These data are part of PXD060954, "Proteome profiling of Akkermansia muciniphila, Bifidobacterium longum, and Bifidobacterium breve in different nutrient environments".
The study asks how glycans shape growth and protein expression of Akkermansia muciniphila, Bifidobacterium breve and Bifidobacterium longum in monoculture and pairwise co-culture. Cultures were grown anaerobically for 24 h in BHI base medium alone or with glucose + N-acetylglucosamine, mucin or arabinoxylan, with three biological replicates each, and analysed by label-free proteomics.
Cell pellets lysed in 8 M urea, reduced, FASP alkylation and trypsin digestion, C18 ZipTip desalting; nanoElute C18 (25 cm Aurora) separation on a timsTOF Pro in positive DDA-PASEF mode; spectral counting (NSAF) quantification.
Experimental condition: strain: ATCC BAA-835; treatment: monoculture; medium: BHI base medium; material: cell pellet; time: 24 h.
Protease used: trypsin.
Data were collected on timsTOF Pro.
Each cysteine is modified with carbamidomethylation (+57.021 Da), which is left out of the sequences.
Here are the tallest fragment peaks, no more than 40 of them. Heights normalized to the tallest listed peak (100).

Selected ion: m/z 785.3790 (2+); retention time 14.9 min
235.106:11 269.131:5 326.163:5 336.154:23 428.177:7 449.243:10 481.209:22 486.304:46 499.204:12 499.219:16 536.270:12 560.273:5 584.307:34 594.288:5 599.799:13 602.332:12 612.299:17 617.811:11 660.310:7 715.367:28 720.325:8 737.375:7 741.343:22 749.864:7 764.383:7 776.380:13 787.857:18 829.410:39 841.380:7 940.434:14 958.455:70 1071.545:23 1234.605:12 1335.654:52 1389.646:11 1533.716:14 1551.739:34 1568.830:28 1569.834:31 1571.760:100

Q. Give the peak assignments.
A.
mz,ion
486.304,y4
715.367,y6
829.410,y7
958.455,y8
1071.545,y9
536.270,y9^2
1234.605,y10
617.811,y10^2
1335.654,y11
749.864,y12^2
235.106,b2
336.154,b3
499.219,b4
612.299,b5
741.343,b6
584.307,y5-NH3
940.434,y8-H2O
481.209,b4-H2O
594.288,b5-H2O
776.380,precursor-H2O^2
428.177,int NDPT

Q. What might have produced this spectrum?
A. AYTYLENNDPTLR (99%)

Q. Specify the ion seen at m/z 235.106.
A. m/z 235.106 is labelled b2, which refers to the first 2 residues (AY), charge 1+.